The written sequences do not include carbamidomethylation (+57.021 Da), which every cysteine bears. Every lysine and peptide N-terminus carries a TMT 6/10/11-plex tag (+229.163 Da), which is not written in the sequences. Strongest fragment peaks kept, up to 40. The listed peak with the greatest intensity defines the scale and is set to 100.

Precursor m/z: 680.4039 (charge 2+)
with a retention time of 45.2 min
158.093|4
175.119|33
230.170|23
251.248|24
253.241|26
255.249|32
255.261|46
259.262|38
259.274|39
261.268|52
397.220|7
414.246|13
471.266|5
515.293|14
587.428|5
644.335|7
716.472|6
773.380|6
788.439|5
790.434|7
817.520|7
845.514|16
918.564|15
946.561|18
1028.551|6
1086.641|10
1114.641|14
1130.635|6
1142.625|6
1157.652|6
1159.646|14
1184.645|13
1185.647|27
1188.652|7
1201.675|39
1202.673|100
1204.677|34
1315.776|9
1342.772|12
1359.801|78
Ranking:
1. KEETPAAR: 0.99
Modified residues: only the fixed ones
Precursor error: +0.7 ppm
Bond coverage: 6 of 7
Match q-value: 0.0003
Measured neutral mass: 1358.793 Da
Peak labels: 175.12 y1, 414.25 y4, 515.29 y5, 644.34 y6, 773.38 y7, 587.43 b1, 716.47 b2, 845.51 b3, 946.56 b4, 1114.64 b6, 158.09 y1-NH3, 397.22 y4-NH3, 817.52 a3, 918.56 a4, 1359.80 prec, 230.17 cleaved tag

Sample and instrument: The specimen is from Mytilus galloprovincialis. The digestion used trypsin. The experiment used LTQ Orbitrap Elite as its mass spectrometer.